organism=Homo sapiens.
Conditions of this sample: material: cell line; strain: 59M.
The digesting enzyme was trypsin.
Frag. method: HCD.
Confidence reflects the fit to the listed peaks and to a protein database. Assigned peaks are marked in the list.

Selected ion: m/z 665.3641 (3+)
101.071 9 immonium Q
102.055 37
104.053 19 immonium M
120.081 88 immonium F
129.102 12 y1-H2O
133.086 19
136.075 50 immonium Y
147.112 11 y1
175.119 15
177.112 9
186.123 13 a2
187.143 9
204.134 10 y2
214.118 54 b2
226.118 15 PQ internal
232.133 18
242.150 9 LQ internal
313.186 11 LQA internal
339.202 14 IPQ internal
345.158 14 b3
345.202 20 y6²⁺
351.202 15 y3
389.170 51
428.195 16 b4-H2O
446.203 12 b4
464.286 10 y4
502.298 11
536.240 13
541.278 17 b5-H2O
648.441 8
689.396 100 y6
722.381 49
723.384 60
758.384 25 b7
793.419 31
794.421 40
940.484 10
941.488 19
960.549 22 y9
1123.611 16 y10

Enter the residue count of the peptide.
Length: 18 residues.

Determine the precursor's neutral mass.
With 1.00728 as the proton mass, (m/z − 1.00728) × 3 = 1993.070 Da.

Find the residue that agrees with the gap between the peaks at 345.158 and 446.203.
Here the gap is 101.045, a match for threonine (T) with its residue mass of 101.048.

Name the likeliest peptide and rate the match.
- (+43.01)-GLMTLQALYGTIPQIFGK	0.99